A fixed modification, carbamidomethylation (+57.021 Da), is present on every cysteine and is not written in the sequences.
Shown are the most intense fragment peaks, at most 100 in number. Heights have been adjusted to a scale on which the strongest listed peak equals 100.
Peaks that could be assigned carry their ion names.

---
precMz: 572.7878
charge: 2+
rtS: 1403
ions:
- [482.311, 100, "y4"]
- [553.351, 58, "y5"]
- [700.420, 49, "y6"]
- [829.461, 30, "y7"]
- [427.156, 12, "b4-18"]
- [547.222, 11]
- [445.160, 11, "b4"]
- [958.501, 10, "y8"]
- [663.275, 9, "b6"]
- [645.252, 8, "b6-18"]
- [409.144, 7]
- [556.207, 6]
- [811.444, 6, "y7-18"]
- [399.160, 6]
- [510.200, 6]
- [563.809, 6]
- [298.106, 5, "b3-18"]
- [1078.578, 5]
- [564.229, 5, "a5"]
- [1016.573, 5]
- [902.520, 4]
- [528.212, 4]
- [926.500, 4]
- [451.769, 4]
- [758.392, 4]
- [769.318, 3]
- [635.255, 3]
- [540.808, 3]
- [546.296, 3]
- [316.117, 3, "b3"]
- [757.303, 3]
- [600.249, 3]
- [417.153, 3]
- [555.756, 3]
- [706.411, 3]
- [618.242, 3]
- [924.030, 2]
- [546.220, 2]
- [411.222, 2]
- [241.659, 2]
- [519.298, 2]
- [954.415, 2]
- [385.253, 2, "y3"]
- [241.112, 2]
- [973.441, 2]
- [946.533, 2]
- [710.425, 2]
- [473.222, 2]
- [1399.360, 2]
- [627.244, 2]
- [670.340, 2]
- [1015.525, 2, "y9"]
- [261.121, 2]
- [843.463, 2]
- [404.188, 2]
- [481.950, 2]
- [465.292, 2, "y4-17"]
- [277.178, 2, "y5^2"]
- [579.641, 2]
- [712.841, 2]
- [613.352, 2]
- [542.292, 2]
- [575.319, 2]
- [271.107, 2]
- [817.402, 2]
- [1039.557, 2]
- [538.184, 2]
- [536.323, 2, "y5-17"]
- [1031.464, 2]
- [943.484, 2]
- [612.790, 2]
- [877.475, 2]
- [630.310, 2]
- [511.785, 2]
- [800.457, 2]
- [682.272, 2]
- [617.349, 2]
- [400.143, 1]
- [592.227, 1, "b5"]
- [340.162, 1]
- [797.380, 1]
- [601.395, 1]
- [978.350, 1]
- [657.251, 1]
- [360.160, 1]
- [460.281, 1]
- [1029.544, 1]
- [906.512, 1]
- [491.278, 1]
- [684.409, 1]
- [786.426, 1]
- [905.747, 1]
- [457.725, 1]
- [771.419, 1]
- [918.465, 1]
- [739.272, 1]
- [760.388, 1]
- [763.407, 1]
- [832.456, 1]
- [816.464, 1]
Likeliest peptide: EGEEFAPPLR
Estimated confidence: 99%
Modifications: none
Chemical formula: C51H77N13O17
Theoretical neutral mass: 1143.5560 Da
Error: +4.4 ppm
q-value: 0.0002
Measured neutral mass: 1143.561 Da

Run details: The sample originates from Phytophthora nicotianae. Experimental condition: material: zoospore flagella membrane fraction; time: zoospore stage; medium: V8 liquid medium, then 2% water agar for 7 days, zoospores released in water; extract: membrane-enriched (Mem-PER), SDS-PAGE gel band in-gel tryptic digest. Digestion of the proteins employed trypsin. Instrument for these spectra: timsTOF Pro.